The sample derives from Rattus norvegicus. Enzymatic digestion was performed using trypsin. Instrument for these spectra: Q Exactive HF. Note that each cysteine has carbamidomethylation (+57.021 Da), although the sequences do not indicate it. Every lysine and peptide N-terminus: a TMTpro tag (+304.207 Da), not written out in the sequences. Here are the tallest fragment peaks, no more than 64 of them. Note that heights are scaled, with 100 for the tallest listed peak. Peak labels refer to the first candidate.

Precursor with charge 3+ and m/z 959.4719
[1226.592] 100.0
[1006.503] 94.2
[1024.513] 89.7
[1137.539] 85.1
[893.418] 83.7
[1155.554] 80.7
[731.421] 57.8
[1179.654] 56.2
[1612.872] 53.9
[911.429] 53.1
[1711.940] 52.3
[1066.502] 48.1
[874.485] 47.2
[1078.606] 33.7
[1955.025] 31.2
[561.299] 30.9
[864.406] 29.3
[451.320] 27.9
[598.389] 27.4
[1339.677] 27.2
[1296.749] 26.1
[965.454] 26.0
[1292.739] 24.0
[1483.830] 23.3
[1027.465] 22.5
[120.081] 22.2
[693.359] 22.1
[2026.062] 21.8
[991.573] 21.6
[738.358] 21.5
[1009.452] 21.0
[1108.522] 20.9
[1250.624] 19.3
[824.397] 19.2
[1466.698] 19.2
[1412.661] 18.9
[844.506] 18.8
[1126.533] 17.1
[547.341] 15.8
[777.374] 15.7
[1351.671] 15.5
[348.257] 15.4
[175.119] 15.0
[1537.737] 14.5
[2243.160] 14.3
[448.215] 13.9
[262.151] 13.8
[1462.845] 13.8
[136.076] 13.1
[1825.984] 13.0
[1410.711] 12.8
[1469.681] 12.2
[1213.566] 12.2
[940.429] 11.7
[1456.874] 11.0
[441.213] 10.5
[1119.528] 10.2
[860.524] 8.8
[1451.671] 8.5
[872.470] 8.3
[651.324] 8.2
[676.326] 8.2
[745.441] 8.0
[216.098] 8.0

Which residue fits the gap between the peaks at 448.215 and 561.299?
The difference is 113.084, which corresponds to leucine or isoleucine (L/I), residue mass 113.084.

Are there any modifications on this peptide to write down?
Modifications to report: none.

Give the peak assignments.
175.119: y1+; 262.151: y2+; 448.215: y4+; 561.299: y5+; 676.326: y6+; 777.374: y7+; 864.406: y8+; 965.454: y9+; 1066.502: y10+; 1137.539: y11+; 1250.624: y12+; 1351.671: y13+; 1466.698: y14+; 1537.737: y15+; 693.359: b3+; 824.397: b4+; 911.429: b5+; 1024.513: b6+; 1155.554: b7+; 1226.592: b8+; 1339.677: b9+; 1410.711: b10+; 216.098: y4-NH3++; 1119.528: y11-H2O+; 893.418: b5-H2O+; 1006.503: b6-H2O+

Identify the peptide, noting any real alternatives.
MEQMSLMALADTIATTSTDIGESR
Estimated confidence: 99%
Close rivals: none found